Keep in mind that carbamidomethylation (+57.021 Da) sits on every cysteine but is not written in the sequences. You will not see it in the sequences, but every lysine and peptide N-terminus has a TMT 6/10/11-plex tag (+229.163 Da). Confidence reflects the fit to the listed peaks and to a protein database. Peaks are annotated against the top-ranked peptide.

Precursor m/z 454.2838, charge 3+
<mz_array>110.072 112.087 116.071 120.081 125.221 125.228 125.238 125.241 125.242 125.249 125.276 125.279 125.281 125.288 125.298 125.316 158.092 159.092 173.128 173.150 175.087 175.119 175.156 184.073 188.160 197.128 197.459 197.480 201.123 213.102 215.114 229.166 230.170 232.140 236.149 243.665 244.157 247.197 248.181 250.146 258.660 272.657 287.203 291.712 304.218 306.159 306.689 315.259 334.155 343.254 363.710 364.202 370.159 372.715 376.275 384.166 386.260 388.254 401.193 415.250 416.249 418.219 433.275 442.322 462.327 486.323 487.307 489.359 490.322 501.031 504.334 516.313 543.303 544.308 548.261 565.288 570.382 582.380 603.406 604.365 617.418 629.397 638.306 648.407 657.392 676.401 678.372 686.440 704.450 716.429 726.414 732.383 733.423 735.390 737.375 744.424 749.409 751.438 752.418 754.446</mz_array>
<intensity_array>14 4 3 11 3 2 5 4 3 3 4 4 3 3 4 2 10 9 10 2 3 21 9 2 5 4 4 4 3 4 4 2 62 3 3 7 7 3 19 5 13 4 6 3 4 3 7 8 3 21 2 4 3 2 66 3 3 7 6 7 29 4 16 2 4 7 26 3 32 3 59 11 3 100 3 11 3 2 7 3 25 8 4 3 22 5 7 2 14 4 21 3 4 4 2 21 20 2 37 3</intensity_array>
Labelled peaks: 376.275 (y1), 504.334 (y2), 617.418 (y3), 704.450 (y4), 416.249 (b1), 544.308 (b2), 657.392 (b3), 744.424 (b4), 486.323 (y2-H2O), 487.307 (y2-NH3), 244.157 (y2-NH3^2), 686.440 (y4-H2O), 726.414 (b4-H2O), 388.254 (a1), 516.313 (a2), 629.397 (a3), 716.429 (a4), 173.128 (int IS-CO), 201.123 (int IS), 159.092 (W immonium), 230.170 (cleaved tag)
Best candidate: WQISLQK
Certainty: 0.99
Alternative assignments: none close
Mods: only the fixed ones | Elemental formula: C58[13C]8H107N13[15N]2O15 | Monoisotopic mass: 1359.8280 Da | Measured neutral mass: 1359.830 Da | Order not fixed by the main ion series: none

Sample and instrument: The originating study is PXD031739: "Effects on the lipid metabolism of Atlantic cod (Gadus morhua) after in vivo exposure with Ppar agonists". Source organism: Gadus morhua. Juvenile male Atlantic cod were injected with the Ppar agonists WY-14,643 or GW501516 at low and high dose, or with solvent control. Liver proteomics with TMT 10-plex labelling was used to study effects on lipid metabolism. Sample conditions: material: liver. The enzyme used for digestion was trypsin. Instrument = Q Exactive; fragmentation = HCD.